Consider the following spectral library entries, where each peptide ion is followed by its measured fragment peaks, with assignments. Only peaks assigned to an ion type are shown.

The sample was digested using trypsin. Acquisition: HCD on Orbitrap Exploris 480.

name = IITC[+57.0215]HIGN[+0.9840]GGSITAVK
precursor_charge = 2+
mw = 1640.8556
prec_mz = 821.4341
#m/e abundance annotation
110.071 111 immonium H
129.102 269 y1-H2O
130.086 173 y1-NH3
147.113 512 y1
199.180 204 a2
227.175 140 b2
246.181 169 y2
317.218 125 y3
399.146 104 internal-TC[+57.0215]H
418.267 149 y4
577.811 220 y12^2+
597.317 160 a5
625.311 348 b5
654.322 178 b13-H2O^2+
657.827 199 y13^2+
708.350 599 y14^2+
732.424 262 y8
738.397 398 b6
764.890 111 y15^2+
795.423 113 b7
812.425 205 parent-H2O^2+
812.915 169 parent-NH3^2+
847.456 162 y9
904.472 1000 y10
910.443 170 b8
1017.557 367 y11
1154.616 234 y12
1415.701 114 y14
1495.751 108 b15
Probability: 99%

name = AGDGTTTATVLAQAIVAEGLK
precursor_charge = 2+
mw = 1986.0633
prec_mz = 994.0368
#m/e abundance annotation
129.101 186 y1-H2O
147.112 158 y1
384.153 154 b5-H2O
485.195 157 b6-H2O
517.296 287 y5
586.246 203 b7-H2O
616.374 137 y6
657.281 178 b8-H2O
729.449 141 y7
758.330 221 b9-H2O
776.345 132 b9
800.489 264 y8
857.396 235 b10-H2O
928.548 276 y9
988.498 143 b11
989.509 143 b11 M+1
999.586 851 y10
1112.663 1000 y11
1211.738 417 y12
1312.783 662 y13
1383.799 384 y14
1484.856 357 y15
1585.908 235 y16
Probability: 99%